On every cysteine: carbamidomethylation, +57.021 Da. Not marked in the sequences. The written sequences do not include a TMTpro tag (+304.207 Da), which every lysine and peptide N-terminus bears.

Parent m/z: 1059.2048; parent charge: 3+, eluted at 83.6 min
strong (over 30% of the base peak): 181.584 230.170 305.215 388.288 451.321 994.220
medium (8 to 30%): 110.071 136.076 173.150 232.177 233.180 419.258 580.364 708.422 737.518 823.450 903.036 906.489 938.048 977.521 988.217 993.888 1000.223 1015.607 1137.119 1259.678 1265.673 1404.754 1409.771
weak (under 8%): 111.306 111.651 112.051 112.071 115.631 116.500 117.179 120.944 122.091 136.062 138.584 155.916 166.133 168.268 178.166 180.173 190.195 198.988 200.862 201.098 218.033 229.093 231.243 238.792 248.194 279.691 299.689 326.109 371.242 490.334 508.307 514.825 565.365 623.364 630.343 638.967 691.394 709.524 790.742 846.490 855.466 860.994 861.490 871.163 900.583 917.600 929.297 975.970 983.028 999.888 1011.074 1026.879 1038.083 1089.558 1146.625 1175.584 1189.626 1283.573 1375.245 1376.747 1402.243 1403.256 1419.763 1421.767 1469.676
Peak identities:
  451.32 y1
  580.36 y2
  708.42 y3
  823.45 y4
  737.52 b1
  900.58 b2
  1015.61 b3
  508.31 b3++
  1259.68 b5
  630.34 b5++
  846.49 b6++
  903.04 b7++
  691.39 y3-NH3
  906.49 y5-H3PO4
  977.52 y6-H3PO4
  709.52 a1
  136.08 imm Y
  305.22 cleaved tag
Sequences that fit:
- KYDEDKLS[Phospho]EAT[Phospho]DQEK (0.99)
PTMs: phosphorylation on S8 and phosphorylation on T11; Theoretical neutral mass: 3174.5881 Da; Matched intensity: 34%; Bonds covered: 10 of 14; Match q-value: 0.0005; Protein: Uncharacterized protein (PF3D7_1310400, Q8IEL1); Protein positions: 29-43; Protein's organism: Plasmodium falciparum

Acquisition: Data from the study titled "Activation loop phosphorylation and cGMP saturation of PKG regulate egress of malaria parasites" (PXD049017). Organism(s): Plasmodium falciparum 3D7. The sample: strain: 3D7; material: schizonts; treatment: compound 2 for 2 h then washout for 15 min; extract: phosphopeptides (SMOAC TiO2 and Fe-NTA), high pH reversed-phase fraction; tmt mix: PKG-GFP control, pkg T695A and pkg T695E lines (rapamycin treated), 3 biological x 2 technical replicates; fraction: 4. Protease: trypsin. Spectra were acquired by HCD fragmentation; the instrument was Orbitrap Eclipse.